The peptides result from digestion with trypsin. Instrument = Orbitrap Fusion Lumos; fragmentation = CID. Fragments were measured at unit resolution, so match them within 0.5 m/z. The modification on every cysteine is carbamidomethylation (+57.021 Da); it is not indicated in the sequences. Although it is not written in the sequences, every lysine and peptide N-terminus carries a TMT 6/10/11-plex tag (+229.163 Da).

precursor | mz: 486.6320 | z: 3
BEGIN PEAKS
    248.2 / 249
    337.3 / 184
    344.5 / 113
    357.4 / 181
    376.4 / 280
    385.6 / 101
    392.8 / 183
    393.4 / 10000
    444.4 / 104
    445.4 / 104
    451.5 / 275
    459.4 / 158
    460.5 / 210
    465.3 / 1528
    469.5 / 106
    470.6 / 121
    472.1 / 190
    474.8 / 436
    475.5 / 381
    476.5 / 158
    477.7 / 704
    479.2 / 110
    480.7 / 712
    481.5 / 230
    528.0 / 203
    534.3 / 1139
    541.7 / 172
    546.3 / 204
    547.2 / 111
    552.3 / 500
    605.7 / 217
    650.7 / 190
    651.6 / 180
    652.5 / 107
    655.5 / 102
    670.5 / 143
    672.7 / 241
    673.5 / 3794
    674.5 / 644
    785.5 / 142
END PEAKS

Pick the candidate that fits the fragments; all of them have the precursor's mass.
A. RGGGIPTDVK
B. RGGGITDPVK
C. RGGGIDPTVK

RGGGIDPTVK, listed as C.

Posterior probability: 90%
Labelled peaks: 393.4: b(6)^2, 673.5: y(4), 674.5: y(4) iso1, 475.5: y(2), 376.4: y(1), 451.5: y(6)^2, 528.0: y(9)-H2O^2, 476.5: y(2) iso1